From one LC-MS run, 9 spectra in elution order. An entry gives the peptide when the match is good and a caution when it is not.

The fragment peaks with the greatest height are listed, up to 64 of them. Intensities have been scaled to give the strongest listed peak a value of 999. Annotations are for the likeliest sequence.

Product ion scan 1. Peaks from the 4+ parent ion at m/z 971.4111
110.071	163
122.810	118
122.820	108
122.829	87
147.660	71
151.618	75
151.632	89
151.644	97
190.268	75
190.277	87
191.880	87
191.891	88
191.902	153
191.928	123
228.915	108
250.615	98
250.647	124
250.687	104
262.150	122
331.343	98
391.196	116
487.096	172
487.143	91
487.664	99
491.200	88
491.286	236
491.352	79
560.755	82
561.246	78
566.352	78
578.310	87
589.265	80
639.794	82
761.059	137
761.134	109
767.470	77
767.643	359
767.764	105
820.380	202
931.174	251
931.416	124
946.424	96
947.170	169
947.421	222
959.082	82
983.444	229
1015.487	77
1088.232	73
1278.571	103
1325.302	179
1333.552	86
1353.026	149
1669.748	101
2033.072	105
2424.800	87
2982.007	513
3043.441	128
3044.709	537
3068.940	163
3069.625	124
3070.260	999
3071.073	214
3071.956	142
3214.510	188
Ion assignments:
ion	m/z
y2 +SR	262.150
y3 +E	391.196
y7	820.380
y8 +Y	983.444
y9++ +H	560.755
y10++ +G	589.265
y11 +T	1278.571
y11++	639.794
b3 +[+304.2071]-GTD	578.310
immonium H	110.071
Proposed peptides:
1. [+304.2071]-GTDT[+79.9663]ESSGEEK[+304.2071]DSDSM[+15.9949]EDTGHYSINDESR 0.40
2. [+304.2071]-GTDTES[+79.9663]SGEEK[+304.2071]DSDSM[+15.9949]EDTGHYSINDESR 0.25
3. [+304.2071]-GTDTESS[+79.9663]GEEK[+304.2071]DSDSM[+15.9949]EDTGHYSINDESR 0.15
4. [+304.2071]-GTDTESSGEEK[+304.2071]DS[+79.9663]DSM[+15.9949]EDTGHYSINDESR 0.05
The doubt is over which residue is modified.
Neutral mass: 3881.615 Da

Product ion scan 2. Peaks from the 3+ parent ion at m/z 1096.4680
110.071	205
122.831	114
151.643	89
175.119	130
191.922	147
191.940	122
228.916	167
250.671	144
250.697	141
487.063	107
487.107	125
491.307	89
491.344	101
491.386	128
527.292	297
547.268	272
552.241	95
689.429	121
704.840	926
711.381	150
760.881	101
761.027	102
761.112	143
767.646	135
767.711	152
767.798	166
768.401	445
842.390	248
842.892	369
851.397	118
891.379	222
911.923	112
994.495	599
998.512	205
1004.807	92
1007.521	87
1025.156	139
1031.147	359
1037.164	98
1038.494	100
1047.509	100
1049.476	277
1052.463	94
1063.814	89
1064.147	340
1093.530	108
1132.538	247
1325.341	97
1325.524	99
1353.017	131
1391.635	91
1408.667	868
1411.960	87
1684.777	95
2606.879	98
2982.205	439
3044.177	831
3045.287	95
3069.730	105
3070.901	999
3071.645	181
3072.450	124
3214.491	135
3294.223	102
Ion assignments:
ion	m/z
y1 +R	175.119
y5	527.292
y7 +PS	711.381
y8 +G	768.401
y10 +PE	994.495
b3 +[+304.2071]-RLD	689.429
b6 +C[+57.0215]ED	1093.530
b6++	547.268
b9 +VTD	1408.667
b9++	704.840
b13++	911.923
y17-H3PO4++	891.379
b9-NH3	1391.635
precursor-H3PO4+++	1063.814
internal PSTEH	552.241
immonium H	110.071
Proposed peptides:
1. [+304.2071]-RLDC[+57.0215]EDVTDPSTEHS[+79.9663]S[+79.9663]PEGPSPGPTR 0.75
2. [+304.2071]-RLDC[+57.0215]EDVTDPS[+79.9663]TEHSS[+79.9663]PEGPSPGPTR 0.05
The doubt is over which residue is modified.
Neutral mass: 3286.382 Da

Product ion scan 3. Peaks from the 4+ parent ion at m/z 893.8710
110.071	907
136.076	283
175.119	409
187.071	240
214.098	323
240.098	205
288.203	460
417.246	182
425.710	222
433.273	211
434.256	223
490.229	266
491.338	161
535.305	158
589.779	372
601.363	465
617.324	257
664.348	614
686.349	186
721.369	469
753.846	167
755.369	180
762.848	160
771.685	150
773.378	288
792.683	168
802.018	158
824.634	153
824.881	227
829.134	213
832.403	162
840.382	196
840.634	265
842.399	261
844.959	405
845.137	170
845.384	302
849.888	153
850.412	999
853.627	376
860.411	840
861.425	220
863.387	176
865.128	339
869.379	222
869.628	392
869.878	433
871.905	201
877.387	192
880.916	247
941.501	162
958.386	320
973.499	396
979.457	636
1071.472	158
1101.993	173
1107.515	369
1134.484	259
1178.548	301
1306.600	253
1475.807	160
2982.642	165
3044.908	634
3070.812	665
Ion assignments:
ion	m/z
y1 +R	175.119
y2 +L	288.203
y3 +E	417.246
y5 +AE	617.324
y8 +SSS[+79.9663]	958.386
y9 +L	1071.472
b1 +[+304.2071]-E	434.256
b2 +T	535.305
b3 +E	664.348
b4 +G	721.369
b5 +E	850.412
b6 +E	979.457
b7 +Q	1107.515
b8 +A	1178.548
b9 +Q	1306.600
b12++ +YM[+15.9949]H	877.387
y6-H3PO4	686.349
y7-H3PO4	773.378
y8-H3PO4	860.411
y9-H3PO4	973.499
b5-H2O	832.403
precursor-H3PO4++++	869.379
internal EG	187.071
immonium H	110.071
immonium Y	136.076
precursor-H3PO4++++ isotope	869.628
precursor-H3PO4++++ 2nd isotope	869.878
Proposed peptides:
1. [+304.2071]-ETEGEEQAQYM[+15.9949]HVGS[+79.9663]C[+57.0215]QHLSSS[+79.9663]AEELR 0.90
2. [+304.2071]-ETEGEEQAQYM[+15.9949]HVGS[+79.9663]C[+57.0215]QHLSS[+79.9663]SAEELR 0.05
The doubt is over which residue is modified.
Modified residues: a TMTpro tag on the N-terminus, oxidation on M11, phosphorylation on S15, carbamidomethylation on C16 and phosphorylation on S22
Theoretical neutral mass: 3571.4595 Da
Neutral mass: 3571.455 Da

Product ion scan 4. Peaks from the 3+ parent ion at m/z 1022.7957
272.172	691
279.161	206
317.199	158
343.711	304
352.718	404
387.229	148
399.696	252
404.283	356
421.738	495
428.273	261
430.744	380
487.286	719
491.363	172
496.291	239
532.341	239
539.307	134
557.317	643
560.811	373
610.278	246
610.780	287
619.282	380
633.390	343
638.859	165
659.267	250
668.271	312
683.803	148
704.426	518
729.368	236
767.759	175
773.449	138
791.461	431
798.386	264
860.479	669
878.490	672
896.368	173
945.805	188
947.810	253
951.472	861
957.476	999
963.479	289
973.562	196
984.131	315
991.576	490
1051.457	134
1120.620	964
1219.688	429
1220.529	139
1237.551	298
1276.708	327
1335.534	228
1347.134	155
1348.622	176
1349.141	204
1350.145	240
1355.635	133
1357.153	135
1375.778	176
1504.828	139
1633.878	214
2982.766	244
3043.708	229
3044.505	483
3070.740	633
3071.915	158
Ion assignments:
ion	m/z
y2 +PR	272.172
y3 +R	428.273
y4 +E	557.317
y4++	279.161
y6 +GD	729.368
y7 +S[+79.9663]	896.368
b1 +[+304.2071]-V	404.283
b2 +Q	532.341
b3 +T	633.390
b4 +A	704.426
b5 +S	791.461
b6 +S	878.490
b7 +I	991.576
b8 +E	1120.620
b9 +V	1219.688
b10 +G	1276.708
b11 +V	1375.778
b12 +E	1504.828
b13 +E	1633.878
y4-H2O	539.307
y7-H3PO4	798.386
y7-H3PO4++	399.696
y12-H3PO4	1335.534
y12-H3PO4++	668.271
b5-H2O	773.449
b6-H2O	860.479
b7-H2O	973.562
Proposed peptides:
1. [+304.2071]-VQTASSIEVGVEEPAS[+79.9663]SDS[+79.9663]GDERPR 0.50
2. [+304.2071]-VQTASSIEVGVEEPASS[+79.9663]DS[+79.9663]GDERPR 0.45
The doubt is over which residue is modified.
Neutral mass: 3065.365 Da

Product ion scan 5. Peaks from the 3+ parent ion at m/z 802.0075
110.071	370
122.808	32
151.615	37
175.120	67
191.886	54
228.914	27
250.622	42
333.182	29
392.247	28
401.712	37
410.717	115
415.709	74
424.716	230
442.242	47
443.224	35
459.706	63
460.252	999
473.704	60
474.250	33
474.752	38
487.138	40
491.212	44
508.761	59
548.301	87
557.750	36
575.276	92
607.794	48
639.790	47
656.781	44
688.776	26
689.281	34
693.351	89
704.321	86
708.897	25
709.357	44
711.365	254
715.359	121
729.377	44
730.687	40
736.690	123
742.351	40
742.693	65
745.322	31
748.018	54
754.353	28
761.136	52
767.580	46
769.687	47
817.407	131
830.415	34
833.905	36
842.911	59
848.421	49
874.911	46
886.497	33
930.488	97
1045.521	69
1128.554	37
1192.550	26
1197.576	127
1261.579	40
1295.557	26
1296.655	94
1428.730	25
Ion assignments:
ion	m/z
y1 +R	175.120
y4 +PTS	460.252
y5 +D	575.276
y6 +E	704.321
y7 +L	817.407
y8 +L	930.488
y9 +D	1045.521
y10 +M[+15.9949]	1192.550
b1 +[+304.2071]-S	392.247
b5++	473.704
y4-H2O	442.242
y4-NH3	443.224
y10-CH4SO	1128.554
y11-H3PO4	1261.579
y11-CH4SO	1295.557
b3-H3PO4	548.301
b4-H3PO4	711.365
b5-H3PO4	848.421
b5-H3PO4++	424.716
b6-H3PO4++	474.250
b7-H3PO4++	557.750
b9-H3PO4++	688.776
b10-H3PO4++	745.322
immonium H	110.071
b6-H3PO4++ isotope	474.752
b9-H3PO4++ isotope	689.281
Proposed peptides:
1. [+304.2071]-SSS[+79.9663]YHVS[+79.9663]M[+15.9949]DLLEDPTSR 0.50
2. [+304.2071]-SS[+79.9663]SYHVS[+79.9663]M[+15.9949]DLLEDPTSR 0.45
The doubt is over which residue is modified.
Neutral mass: 2403.001 Da

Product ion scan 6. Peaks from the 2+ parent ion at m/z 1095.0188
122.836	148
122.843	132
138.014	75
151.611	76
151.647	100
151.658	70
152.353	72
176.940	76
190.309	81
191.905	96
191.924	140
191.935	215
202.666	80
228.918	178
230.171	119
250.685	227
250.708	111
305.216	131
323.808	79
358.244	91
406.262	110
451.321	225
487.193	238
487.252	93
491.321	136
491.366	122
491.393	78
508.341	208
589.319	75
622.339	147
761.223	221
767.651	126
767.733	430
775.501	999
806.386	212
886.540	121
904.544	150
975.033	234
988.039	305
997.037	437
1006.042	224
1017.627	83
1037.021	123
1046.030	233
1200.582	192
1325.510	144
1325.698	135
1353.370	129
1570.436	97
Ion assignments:
ion	m/z
y1 +K[+304.2071]	451.321
y2 +G	508.341
y5 +PGL	775.501
y6 +E	904.544
y7 +I	1017.627
b1 +[+304.2071]-T	406.262
b3 +TD	622.339
y6-H2O	886.540
b5-H3PO4	806.386
precursor-H3PO4++	1046.030
whole tag	305.216
Proposed peptides:
1. [+304.2071]-TTDS[+79.9663]DTS[+79.9663]IEPGLGK[+304.2071] 0.55
2. [+304.2071]-TTDS[+79.9663]DT[+79.9663]SIEPGLGK[+304.2071] 0.30
3. [+304.2071]-TTDSDT[+79.9663]S[+79.9663]IEPGLGK[+304.2071] 0.10
The doubt is over which residue is modified.
Neutral mass: 2188.023 Da

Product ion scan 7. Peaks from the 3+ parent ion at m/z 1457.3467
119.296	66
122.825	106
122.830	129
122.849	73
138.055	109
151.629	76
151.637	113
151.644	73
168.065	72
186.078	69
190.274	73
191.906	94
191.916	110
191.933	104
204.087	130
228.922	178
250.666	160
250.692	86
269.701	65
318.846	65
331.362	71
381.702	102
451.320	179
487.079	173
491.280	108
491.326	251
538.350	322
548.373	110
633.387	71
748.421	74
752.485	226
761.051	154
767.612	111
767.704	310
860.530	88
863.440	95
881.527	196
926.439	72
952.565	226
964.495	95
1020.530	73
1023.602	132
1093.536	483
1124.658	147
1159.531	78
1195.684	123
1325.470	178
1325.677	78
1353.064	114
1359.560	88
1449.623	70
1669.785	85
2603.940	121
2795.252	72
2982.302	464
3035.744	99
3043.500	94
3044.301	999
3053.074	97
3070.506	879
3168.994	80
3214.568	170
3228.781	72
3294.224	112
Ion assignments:
ion	m/z
y1 +K[+304.2071]	451.320
y2 +S	538.350
y4 +TL	752.485
y5 +E	881.527
y6 +A	952.565
y7 +A	1023.602
y8 +T	1124.658
y9 +A	1195.684
b3 +[+304.2071]-SLQ	633.387
b4 +D	748.421
b5 +D	863.440
b6 +T	964.495
b7 +E	1093.536
Proposed peptides:
1. [+304.2071]-SLQDDTEPENGS[+79.9663]DISSAENEQTEADQATAAETLSK[+304.2071] 0.30
2. [+304.2071]-SLQDDTEPENGSDIS[+79.9663]SAENEQTEADQATAAETLSK[+304.2071] 0.25
3. [+304.2071]-SLQDDTEPENGSDISS[+79.9663]AENEQTEADQATAAETLSK[+304.2071] 0.20
4. [+304.2071]-SLQDDTEPENGSDISSAENEQT[+79.9663]EADQATAAETLSK[+304.2071] 0.10
The doubt is over which residue is modified.
Neutral mass: 4369.018 Da

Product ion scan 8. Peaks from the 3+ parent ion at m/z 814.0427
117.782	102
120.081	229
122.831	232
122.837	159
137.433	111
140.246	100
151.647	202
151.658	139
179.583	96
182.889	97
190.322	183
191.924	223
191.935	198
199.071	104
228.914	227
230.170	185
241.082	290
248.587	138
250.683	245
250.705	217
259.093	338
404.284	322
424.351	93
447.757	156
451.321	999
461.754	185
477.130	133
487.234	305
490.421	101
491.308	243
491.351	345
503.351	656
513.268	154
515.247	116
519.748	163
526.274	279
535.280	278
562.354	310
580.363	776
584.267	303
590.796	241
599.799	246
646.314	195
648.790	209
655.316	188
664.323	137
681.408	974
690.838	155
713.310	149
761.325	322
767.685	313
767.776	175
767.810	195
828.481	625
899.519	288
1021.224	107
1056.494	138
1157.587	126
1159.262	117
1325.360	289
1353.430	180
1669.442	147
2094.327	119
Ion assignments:
ion	m/z
y1 +K[+304.2071]	451.321
y2 +E	580.363
y3 +T	681.408
y4 +F	828.481
y5 +A	899.519
b1 +[+304.2071]-V	404.284
b2 +V	503.351
y2-H2O	562.354
b7-H3PO4	1056.494
immonium F	120.081
Proposed peptides:
1. [+304.2071]-VVSS[+79.9663]TS[+79.9663]EEEEAFTEK[+304.2071] 0.30
2. [+304.2071]-VVSS[+79.9663]T[+79.9663]SEEEEAFTEK[+304.2071] 0.15
3. [+304.2071]-VVS[+79.9663]S[+79.9663]TSEEEEAFTEK[+304.2071] 0.15
4. [+304.2071]-VVS[+79.9663]STS[+79.9663]EEEEAFTEK[+304.2071] 0.15
The doubt is over which residue is modified.
Neutral mass: 2439.106 Da

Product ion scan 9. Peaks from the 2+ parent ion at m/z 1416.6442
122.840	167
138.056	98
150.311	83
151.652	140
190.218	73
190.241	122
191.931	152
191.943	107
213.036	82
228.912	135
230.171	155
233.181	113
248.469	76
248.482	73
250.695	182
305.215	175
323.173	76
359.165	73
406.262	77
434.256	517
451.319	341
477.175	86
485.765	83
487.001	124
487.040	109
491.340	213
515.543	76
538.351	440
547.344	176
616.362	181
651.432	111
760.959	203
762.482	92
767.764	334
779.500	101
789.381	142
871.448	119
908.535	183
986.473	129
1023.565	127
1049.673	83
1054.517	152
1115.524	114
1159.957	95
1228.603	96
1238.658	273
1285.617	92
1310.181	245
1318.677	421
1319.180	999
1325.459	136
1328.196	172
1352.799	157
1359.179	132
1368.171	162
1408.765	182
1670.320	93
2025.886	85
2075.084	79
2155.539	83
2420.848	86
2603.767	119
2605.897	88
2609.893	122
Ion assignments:
ion	m/z
y1 +K[+304.2071]	451.319
y2 +S	538.351
y3 +L	651.432
y4 +Q	779.500
y5 +E	908.535
y6 +D	1023.565
y8 +SQ	1238.658
y10 +GI	1408.765
b1 +[+304.2071]-E	434.256
b2 +L	547.344
b3-H3PO4	616.362
a1	406.262
whole tag	305.215
Proposed peptides:
1. [+304.2071]-ELS[+79.9663]GES[+79.9663]DELGISQDEQLSK[+304.2071] 0.90
Modified residues: a TMTpro tag on the N-terminus, phosphorylation on S3, phosphorylation on S6 and a TMTpro tag on K19
Theoretical neutral mass: 2831.3012 Da
Neutral mass: 2831.274 Da

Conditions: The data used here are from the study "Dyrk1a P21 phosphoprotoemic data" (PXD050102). Sample organism: Mus musculus. Whole brains snap-frozen, trypsin-digested, fractionated by solid-phase extraction; phosphopeptides enriched by site-specific antibody immunoaffinity (protein A beads); LC-MS/MS on Orbitrap Fusion. Sample details: material: whole brain; time: postnatal day 21; extract: phosphopeptide immunoaffinity enrichment. The digest was prepared with trypsin. Spectra were acquired by HCD fragmentation; the instrument was Orbitrap Fusion.